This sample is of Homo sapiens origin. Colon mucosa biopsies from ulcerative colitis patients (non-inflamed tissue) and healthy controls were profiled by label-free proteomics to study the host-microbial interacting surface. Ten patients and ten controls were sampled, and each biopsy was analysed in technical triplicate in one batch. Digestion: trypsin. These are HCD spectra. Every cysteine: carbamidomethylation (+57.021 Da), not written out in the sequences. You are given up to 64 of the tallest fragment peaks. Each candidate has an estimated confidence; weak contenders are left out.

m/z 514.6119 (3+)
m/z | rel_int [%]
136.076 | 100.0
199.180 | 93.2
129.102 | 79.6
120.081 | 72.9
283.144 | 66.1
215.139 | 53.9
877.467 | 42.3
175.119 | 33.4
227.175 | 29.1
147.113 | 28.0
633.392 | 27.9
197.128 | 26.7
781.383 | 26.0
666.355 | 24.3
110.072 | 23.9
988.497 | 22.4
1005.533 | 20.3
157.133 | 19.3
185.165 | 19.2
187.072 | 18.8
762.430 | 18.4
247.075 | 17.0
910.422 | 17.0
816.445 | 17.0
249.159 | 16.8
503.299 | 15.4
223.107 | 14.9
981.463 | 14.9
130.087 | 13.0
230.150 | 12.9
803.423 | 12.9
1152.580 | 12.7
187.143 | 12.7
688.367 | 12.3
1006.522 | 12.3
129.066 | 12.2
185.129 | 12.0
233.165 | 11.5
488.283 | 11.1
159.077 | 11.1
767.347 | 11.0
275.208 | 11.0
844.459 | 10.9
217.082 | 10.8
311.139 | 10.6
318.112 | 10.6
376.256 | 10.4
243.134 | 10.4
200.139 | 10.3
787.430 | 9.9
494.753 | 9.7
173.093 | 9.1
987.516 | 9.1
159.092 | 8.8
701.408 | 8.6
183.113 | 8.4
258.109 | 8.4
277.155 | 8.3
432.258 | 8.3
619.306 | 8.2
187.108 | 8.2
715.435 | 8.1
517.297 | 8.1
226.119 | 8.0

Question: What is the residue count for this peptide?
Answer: 13 residues.

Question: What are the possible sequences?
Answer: IIYFQDEGSLTKK
Confidence: very high
Next best: none in contention

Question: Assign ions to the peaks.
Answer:
* 120.081 = imm F
* 129.102 = y1-H2O
* 130.087 = y1-NH3
* 136.076 = imm Y
* 147.113 = y1
* 199.180 = a2
* 227.175 = b2
* 275.208 = y2
* 376.256 = y3
* 494.753 = y9-NH3++
* 633.392 = y6
* 762.430 = y7
* 877.467 = y8
* 987.516 = y9-H2O
* 988.497 = y9-NH3
* 1152.580 = y10

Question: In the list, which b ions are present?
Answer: b2.

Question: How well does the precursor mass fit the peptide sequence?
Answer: From the calculated m/z, 514.6118, an error of +0.1 ppm follows.

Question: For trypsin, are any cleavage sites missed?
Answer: The sequence shows 1: after K12.